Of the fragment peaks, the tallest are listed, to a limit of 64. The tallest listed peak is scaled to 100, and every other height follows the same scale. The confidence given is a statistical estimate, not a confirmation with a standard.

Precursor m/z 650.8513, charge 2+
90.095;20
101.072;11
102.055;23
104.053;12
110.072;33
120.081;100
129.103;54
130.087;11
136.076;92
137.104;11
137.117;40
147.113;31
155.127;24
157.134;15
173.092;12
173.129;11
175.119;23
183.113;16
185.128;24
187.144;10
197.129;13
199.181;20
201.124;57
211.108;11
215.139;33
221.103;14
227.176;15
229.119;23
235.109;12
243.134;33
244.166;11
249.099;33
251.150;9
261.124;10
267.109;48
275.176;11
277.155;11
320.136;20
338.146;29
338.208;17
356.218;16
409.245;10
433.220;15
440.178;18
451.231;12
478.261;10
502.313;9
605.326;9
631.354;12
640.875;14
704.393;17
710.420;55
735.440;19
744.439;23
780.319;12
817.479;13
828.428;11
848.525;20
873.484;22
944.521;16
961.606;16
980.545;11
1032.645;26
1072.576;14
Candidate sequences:
- EVNDVLEAYIK(+8) (75%)
Explained peaks: 155.13 = y1 | 502.31 = y4 | 631.35 = y5 | 744.44 = y6 | 1072.58 = y9 | 229.12 = b2 | 137.12 = y1-H2O | 211.11 = b2-H2O | 440.18 = b4-H2O | 102.06 = a1 | 201.12 = a2 | 136.08 = Y immonium

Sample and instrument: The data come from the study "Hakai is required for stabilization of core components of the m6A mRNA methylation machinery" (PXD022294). Species: Drosophila melanogaster. The sample: strain: S2R+; material: cells; silac mix: Hakai knockdown (heavy) vs lacZ control knockdown (light), forward. Protease used: trypsin. MS/MS on Q Exactive Plus, fragmentation by HCD.